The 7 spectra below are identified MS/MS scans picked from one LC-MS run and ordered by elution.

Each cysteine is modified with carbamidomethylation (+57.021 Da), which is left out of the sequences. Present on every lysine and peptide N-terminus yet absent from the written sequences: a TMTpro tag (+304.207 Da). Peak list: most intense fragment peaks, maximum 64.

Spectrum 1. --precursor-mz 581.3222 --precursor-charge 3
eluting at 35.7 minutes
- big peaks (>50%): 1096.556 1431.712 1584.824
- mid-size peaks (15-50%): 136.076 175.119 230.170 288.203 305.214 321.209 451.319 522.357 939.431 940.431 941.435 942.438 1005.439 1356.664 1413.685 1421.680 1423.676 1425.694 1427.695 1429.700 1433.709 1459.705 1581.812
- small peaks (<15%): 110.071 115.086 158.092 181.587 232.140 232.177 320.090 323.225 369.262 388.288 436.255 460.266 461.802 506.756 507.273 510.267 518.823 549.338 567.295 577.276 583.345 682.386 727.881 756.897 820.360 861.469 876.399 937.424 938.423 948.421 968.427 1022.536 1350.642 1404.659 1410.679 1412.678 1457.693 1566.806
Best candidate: KGQGGECEIR
Assignment confidence: very strong, 99%
Precursor error: +0.6 ppm | Precursor neutral mass: 1740.945 Da
Identified fragments: y1 = 175.119; y2 = 288.203; y9 = 1005.439; intact tag = 305.214; y4 = 577.276; b6^2 = 583.345; y1-17 = 158.092; y7 = 820.360; b5^2 = 518.823; b1^2 = 369.262; y8 = 948.421; b8^2 = 727.881; b3^2 = 461.802

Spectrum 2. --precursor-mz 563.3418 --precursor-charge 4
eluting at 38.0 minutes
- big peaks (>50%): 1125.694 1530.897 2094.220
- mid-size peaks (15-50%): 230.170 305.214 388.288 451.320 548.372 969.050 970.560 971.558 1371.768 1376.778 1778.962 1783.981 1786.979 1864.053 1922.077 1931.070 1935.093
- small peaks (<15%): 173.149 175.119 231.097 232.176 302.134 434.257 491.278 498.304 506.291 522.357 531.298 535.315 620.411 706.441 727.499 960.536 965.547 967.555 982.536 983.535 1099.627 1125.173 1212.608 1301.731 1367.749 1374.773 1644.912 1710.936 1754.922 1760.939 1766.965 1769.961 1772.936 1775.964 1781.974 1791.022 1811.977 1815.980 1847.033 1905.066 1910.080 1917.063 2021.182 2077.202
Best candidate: EKEENEKK
Assignment confidence: strong, 90%
Precursor error: +0.3 ppm | Species: Mus musculus | Precursor neutral mass: 2249.338 Da
Identified fragments: y1 = 451.320; intact tag = 305.214; b1 = 434.257; b3^2 = 498.304; b6 = 1367.749

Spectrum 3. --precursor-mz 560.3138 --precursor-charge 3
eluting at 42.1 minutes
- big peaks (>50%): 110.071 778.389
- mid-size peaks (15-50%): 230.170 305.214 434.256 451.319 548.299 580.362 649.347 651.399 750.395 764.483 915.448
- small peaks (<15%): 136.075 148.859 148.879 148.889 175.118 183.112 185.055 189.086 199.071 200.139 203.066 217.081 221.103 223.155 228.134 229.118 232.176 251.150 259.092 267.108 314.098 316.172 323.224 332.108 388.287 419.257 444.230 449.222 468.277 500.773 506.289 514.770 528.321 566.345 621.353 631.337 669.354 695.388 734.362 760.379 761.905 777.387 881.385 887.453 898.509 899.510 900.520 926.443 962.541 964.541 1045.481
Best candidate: ENTEHLAEK
Assignment confidence: very strong, 99%
Precursor error: +0.8 ppm | Species: Mus musculus | Precursor neutral mass: 1677.920 Da
Identified fragments: b4 = 778.389; Imm-H = 110.071; y3 = 651.399; b5 = 915.448; y1 = 451.319; b3 = 649.347; a4 = 750.395; intact tag = 305.214; y4 = 764.483; y2 = 580.362; b2 = 548.299; b1 = 434.256; b3-18 = 631.337; a3 = 621.353; b4-18 = 760.379; int. HL-28 = 223.155; int. HL = 251.150; b6^2 = 514.770; int. EH = 267.108; a5 = 887.453; b5-18^2 = 449.222

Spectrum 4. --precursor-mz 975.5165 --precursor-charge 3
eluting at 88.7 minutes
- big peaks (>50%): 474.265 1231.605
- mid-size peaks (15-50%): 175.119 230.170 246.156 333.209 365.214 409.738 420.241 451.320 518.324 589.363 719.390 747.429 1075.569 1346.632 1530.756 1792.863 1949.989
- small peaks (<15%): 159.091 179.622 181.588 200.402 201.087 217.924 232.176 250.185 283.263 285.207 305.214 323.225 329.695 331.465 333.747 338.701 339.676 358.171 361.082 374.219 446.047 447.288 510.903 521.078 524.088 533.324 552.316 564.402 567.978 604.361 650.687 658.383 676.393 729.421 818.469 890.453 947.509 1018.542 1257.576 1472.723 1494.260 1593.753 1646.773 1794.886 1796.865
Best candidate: AAAASAAEAGIATPGTEDSDDALLK
Assignment confidence: strong, 90%
Precursor error: +0.2 ppm | Species: Mus musculus | Precursor neutral mass: 2923.528 Da
Identified fragments: y1 = 451.320; b4 = 589.363; b6 = 747.429; b3 = 518.324; b10 = 1075.569; y2 = 564.402; b7 = 818.469; b5-18 = 658.383; b2 = 447.288; b8 = 947.509; intact tag = 305.214; b6-18 = 729.421; b9 = 1018.542; b5 = 676.393

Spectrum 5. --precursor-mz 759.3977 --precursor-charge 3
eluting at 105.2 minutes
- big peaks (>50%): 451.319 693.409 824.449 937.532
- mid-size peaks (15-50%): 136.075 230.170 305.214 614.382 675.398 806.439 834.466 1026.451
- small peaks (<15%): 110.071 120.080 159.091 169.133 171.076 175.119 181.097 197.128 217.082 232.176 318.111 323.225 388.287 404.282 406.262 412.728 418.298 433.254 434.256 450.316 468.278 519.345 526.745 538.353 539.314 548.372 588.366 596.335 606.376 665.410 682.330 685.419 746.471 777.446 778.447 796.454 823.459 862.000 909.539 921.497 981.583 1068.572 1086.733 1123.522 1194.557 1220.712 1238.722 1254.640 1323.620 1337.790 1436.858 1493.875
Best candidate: TLSSMIMADTSGYYK
Assignment confidence: very strong, 99%
Precursor error: -0.6 ppm | Species: Mus musculus | Precursor neutral mass: 2275.171 Da
Identified fragments: b5 = 824.449; y1 = 451.319; b6 = 937.532; b4 = 693.409; y2 = 614.382; b4-18 = 675.398; b5-18 = 806.439; Imm-Y = 136.075; intact tag = 305.214; y4 = 834.466; b1 = 406.262; b7 = 1068.572; b2 = 519.345; a5 = 796.454; b3 = 606.376; y5 = 921.497; a4 = 665.410; b3-18 = 588.366; y3 = 777.446; int. MAD = 318.111; b9 = 1254.640; int. DT = 217.082; a6 = 909.539

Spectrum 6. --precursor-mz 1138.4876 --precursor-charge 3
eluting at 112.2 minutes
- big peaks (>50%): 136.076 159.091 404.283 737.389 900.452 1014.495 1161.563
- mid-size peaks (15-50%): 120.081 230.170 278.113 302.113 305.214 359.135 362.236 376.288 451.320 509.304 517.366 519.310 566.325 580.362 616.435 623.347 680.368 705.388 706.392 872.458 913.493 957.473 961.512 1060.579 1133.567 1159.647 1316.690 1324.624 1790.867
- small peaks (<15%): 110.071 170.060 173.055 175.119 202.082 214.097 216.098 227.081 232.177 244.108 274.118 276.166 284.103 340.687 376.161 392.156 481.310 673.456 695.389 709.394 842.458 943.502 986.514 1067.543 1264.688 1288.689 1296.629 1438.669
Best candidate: GFGGGGYGGFYNSDGYGGNYNSQGVDWWGN
Assignment confidence: strong, 90%
Precursor error: +0.1 ppm | Species: Mus musculus | Precursor neutral mass: 3412.441 Da
Identified fragments: Imm-W = 159.091; b6 = 737.389; b9 = 1014.495; Imm-Y = 136.076; b7 = 900.452; b10 = 1161.563; b8 = 957.473; Imm-F = 120.081; a7 = 872.458; a10 = 1133.567; intact tag = 305.214; y3-17 = 359.135; b11 = 1324.624; int. DW = 302.113; b1 = 362.236; b4 = 623.347; b2 = 509.304; int. YN = 278.113; b5 = 680.368; b3 = 566.325; a2 = 481.310; y3 = 376.161; b12 = 1438.669; int. DW-28 = 274.118; int. NS = 202.082; a11 = 1296.629; int. WG = 244.108; y2-17 = 173.055; a6 = 709.394; int. NYN = 392.156; int. SQ = 216.098
Further peaks fit a co-eluting peptide: VLVGANFEEVAFDEK (2+), giving y1 = 451.320; b2 = 517.366; y2 = 580.362; b3 = 616.435; b4 = 673.456; y3 = 695.389; y4 = 842.458; y5 = 913.493

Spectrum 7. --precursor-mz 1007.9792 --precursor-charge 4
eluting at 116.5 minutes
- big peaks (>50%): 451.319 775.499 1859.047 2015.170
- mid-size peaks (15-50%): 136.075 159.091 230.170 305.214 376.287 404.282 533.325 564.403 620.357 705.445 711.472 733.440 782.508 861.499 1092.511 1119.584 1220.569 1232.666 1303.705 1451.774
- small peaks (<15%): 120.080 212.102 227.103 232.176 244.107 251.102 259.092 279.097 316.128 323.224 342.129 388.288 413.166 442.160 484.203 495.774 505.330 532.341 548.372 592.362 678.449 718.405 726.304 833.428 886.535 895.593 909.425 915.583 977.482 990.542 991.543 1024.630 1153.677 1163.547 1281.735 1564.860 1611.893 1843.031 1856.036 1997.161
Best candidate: VQADDGSDAGWEEYYDYIFPEDAANQPNLK
Assignment confidence: strong, 90%
Precursor error: -0.2 ppm | Species: Mus musculus | Precursor neutral mass: 4027.888 Da
Identified fragments: y1 = 451.319; y4 = 775.499; b1 = 404.282; y2 = 564.403; b10 = 1220.569; intact tag = 305.214; Imm-W = 159.091; Imm-Y = 136.075; a1 = 376.287; b8 = 1092.511; b9 = 1163.547; b5 = 833.428; int. PED = 342.129; int. YYD = 442.160; b4 = 718.405; y5-17 = 886.535; b2 = 532.341; y3 = 678.449; Imm-F = 120.080; int. PEDA = 413.166; b7 = 977.482; int. PEDAA = 484.203
Further peaks fit a co-eluting peptide: VESLQEEIAFLK (2+), giving b2 = 533.325; b3 = 620.357; y3 = 711.472; b4 = 733.440; y4 = 782.508; b5 = 861.499; y5 = 895.593; b6 = 990.542; y6 = 1024.630; b7 = 1119.584; y7 = 1153.677; b8 = 1232.666; y8 = 1281.735; b9 = 1303.705

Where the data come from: Sample origin: Mus musculus. Sample details: material: chondrocytes; extract: total protein (unenriched); fraction: 04. Proteolysis: trypsin. Acquisition was done on Orbitrap Fusion Lumos.